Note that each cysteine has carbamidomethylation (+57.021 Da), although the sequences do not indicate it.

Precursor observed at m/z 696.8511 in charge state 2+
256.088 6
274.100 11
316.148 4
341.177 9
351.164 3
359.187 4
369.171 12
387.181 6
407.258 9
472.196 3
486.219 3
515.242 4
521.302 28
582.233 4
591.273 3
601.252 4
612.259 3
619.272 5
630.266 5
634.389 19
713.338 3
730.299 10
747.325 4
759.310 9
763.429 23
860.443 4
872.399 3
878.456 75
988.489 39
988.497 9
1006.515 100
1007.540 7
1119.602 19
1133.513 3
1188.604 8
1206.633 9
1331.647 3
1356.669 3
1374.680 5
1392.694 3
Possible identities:
1. ADSLQDEINFLK | 99%
Modified residues: none
Elemental formula: C61H97N15O22
Monoisotopic mass: 1391.6933 Da
Precursor mass error: -4.0 ppm
Bonds covered: 9 of 11
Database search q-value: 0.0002
From protein: Keratin, type II cytoskeletal 7 (Krt7, Q9DCV7)
Location: 209-220
Taxon: Mus musculus
Neutral mass: 1391.688 Da
Fragment assignments:
256.088 6 b3-H2O
274.100 11 b3
316.148 4 int DSL
341.177 9 none
351.164 3 none
359.187 4 none
369.171 12 b4-H2O
387.181 6 b4
407.258 9 y3
472.196 3 none
486.219 3 int LQDE
515.242 4 b5
521.302 28 y4
582.233 4 none
591.273 3 none
601.252 4 none
612.259 3 b6-H2O
619.272 5 none
630.266 5 b6
634.389 19 y5
713.338 3 none
730.299 10 none
747.325 4 none
759.310 9 b7
763.429 23 y6
860.443 4 y7-H2O
872.399 3 b8
878.456 75 y7
988.489 39 none
988.497 9 y8-H2O
1006.515 100 y8
1007.540 7 none
1119.602 19 y9
1133.513 3 b10
1188.604 8 y10-H2O
1206.633 9 y10
1331.647 3 none
1356.669 3 none
1374.680 5 none
1392.694 3 precursor

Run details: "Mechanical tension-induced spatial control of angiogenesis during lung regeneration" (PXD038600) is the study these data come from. The biological material was derived from Mus musculus. Sample details: strain: C57BL/6; material: lung; extract: extracellular matrix. The sample was digested using trypsin. The data come from Q Exactive HF.